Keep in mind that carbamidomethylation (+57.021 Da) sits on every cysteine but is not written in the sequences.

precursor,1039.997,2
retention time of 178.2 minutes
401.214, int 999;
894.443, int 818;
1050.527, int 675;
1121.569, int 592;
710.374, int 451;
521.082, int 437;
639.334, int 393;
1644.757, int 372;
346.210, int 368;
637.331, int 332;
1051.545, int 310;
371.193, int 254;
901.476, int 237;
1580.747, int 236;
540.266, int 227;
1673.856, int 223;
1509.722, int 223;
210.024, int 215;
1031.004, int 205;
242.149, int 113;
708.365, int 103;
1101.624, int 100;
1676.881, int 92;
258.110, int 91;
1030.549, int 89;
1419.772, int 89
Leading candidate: QELQADCLAGVWAYQAQK
Est. probability: 99%
Mods: only the fixed ones
Molecular formula: C91H139N25O29S
Theoretical neutral mass: 2077.9891 Da
Bond coverage: 10 of 17
Measured neutral mass: 2077.979 Da
Stretches of unproven order: Q1-E2, D6-L8, G10-V11, Y14-Q15, A16-K18
Assignments: 894.443 y7, 1050.527 y9, 1121.569 y10, 346.210 y3, 637.331 y5, 371.193 b3, 1580.747 y14, 1509.722 y13, 1031.004 p-H2O++, 242.149 internal-LQ, 708.365 y6, 258.110 b2

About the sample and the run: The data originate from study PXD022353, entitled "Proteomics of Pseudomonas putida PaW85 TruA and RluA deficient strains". Sample source (organism): Pseudomonas putida KT2440. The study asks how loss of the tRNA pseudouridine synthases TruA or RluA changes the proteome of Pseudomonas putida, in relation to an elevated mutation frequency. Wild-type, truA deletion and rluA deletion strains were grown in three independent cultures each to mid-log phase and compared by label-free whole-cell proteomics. The sample: strain: PaW85 (KT2440 isogenic); material: whole cells; genotype: truA deletion; medium: M9 glucose + casamino acids; time: mid-log phase. Protease for the digest: trypsin. Measurements were performed with LTQ Orbitrap XL as the instrument.